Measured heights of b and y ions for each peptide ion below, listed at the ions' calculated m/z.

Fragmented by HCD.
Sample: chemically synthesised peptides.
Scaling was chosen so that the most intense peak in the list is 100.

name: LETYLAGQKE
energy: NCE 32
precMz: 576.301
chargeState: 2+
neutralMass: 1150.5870
mz: [148.060, 243.134, 276.155, 344.182, 404.214, 461.235, 507.245, 532.273, 645.357, 808.420, 909.468, 1038.510]
rel_int: [11, 83, 38, 26, 8, 51, 6, 65, 60, 36, 100, 20]
ion: ["y(1)", "b(2)", "y(2)", "b(3)", "y(3)", "y(4)", "b(4)", "y(5)", "y(6)", "y(7)", "y(8)", "y(9)"]

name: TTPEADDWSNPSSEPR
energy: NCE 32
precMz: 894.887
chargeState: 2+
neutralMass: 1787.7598
mz: [203.103, 272.172, 401.214, 429.198, 488.246, 575.278, 672.331, 786.374, 793.840, 844.363, 873.406, 916.368, 1059.485, 1174.512, 1289.539, 1360.576, 1489.619, 1586.672]
rel_int: [11, 64, 7, 1, 7, 8, 100, 33, 87, 2, 68, 3, 44, 27, 29, 42, 12, 18]
ion: ["b(2)", "y(2)", "y(3)", "b(4)", "y(4)", "y(5)", "y(6)", "y(7)", "y(14)^2", "y(15)^2", "y(8)", "b(8)", "y(9)", "y(10)", "y(11)", "y(12)", "y(13)", "y(14)"]

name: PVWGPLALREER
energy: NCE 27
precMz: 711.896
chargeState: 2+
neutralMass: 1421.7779
mz: [175.119, 197.128, 304.162, 383.208, 433.204, 440.229, 492.285, 520.796, 613.836, 663.370, 721.403, 983.563, 1040.585, 1119.631, 1226.664, 1248.674]
rel_int: [39, 15, 100, 6, 3, 13, 3, 5, 39, 8, 2, 4, 3, 66, 4, 34]
ion: ["y(1)", "b(2)", "y(2)", "b(3)", "y(3)", "b(4)", "y(8)^2", "y(9)^2", "y(10)^2", "y(11)^2", "b(7)", "y(8)", "y(9)", "b(10)", "y(10)", "b(11)"]

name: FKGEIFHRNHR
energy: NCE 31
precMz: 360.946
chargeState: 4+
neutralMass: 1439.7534
mz: [175.119, 231.621, 240.465, 276.171, 289.488, 291.665, 312.178, 327.183, 333.192, 339.187, 360.194, 377.202, 389.204, 426.221, 431.902, 433.728, 462.235, 490.270, 554.792, 565.299, 582.322, 583.302]
rel_int: [60, 1, 5, 8, 5, 15, 8, 2, 3, 2, 71, 3, 5, 34, 4, 100, 8, 58, 12, 13, 1, 82]
ion: ["y(1)", "b(4)^2", "y(5)^3", "b(2)", "y(6)^3", "y(4)^2", "y(2)", "y(7)^3", "b(3)", "b(8)^3", "y(5)^2", "b(9)^3", "y(9)^3", "y(3)", "y(10)^3", "y(6)^2", "b(4)", "y(7)^2", "y(8)^2", "b(9)^2", "y(4)", "y(9)^2"]

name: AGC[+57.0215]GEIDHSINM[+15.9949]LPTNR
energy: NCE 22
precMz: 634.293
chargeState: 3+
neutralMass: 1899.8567
mz: [244.135, 289.096, 374.195, 431.216, 487.262, 577.748, 600.346, 651.266, 657.317, 707.808, 713.859, 778.380, 806.891, 861.425, 886.906, 915.417, 1040.447]
rel_int: [13, 27, 7, 20, 100, 13, 20, 60, 20, 33, 33, 20, 100, 13, 20, 13, 7]
ion: ["y(4)^2", "b(3)", "y(6)^2", "y(7)^2", "y(4)", "b(11)^2", "y(5)", "b(12)^2", "y(11)^2", "b(13)^2", "y(12)^2", "y(13)^2", "y(14)^2", "y(7)", "y(15)^2", "y(16)^2", "b(10)"]

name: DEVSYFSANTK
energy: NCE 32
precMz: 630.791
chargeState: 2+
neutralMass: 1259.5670
mz: [147.113, 245.077, 248.160, 344.145, 362.203, 431.177, 433.241, 520.273, 667.341, 830.404, 917.436, 1016.505]
rel_int: [2, 100, 5, 11, 13, 5, 9, 22, 33, 22, 58, 15]
ion: ["y(1)", "b(2)", "y(2)", "b(3)", "y(3)", "b(4)", "y(4)", "y(5)", "y(6)", "y(7)", "y(8)", "y(9)"]

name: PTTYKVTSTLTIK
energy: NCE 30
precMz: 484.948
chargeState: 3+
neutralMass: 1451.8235
mz: [147.113, 199.108, 260.197, 296.160, 300.155, 345.695, 361.245, 396.219, 463.219, 474.329, 490.258, 495.813, 546.800, 575.376, 577.345, 591.314, 597.324, 627.869, 662.408, 678.393, 690.382, 763.456, 862.524, 990.619, 1092.594, 1153.683]
rel_int: [72, 29, 23, 5, 13, 25, 18, 8, 16, 10, 7, 28, 3, 16, 18, 27, 8, 43, 58, 84, 8, 100, 52, 14, 3, 4]
ion: ["y(1)", "b(2)", "y(2)", "b(5)^2", "b(3)", "b(6)^2", "y(3)", "b(7)^2", "b(4)", "y(4)", "b(9)^2", "y(9)^2", "b(10)^2", "y(5)", "y(10)^2", "b(5)", "b(11)^2", "y(11)^2", "y(6)", "y(12)^2", "b(6)", "y(7)", "y(8)", "y(9)", "b(10)", "y(10)"]

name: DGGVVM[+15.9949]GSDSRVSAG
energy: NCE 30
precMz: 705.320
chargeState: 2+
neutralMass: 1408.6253
mz: [147.076, 173.056, 230.077, 234.108, 329.146, 428.214, 489.278, 491.717, 539.235, 541.251, 575.249, 576.310, 590.785, 632.271, 691.337, 778.369, 835.390, 982.426, 1077.463, 1081.494, 1176.531]
rel_int: [5, 6, 79, 6, 83, 20, 5, 11, 4, 18, 8, 26, 3, 4, 13, 12, 100, 76, 4, 43, 3]
ion: ["y(2)", "b(2)", "b(3)", "y(3)", "b(4)", "b(5)", "y(5)", "y(10)^2", "b(11)^2", "y(11)^2", "b(6)", "y(6)", "y(12)^2", "b(7)", "y(7)", "y(8)", "y(9)", "y(10)", "b(11)", "y(11)", "b(12)"]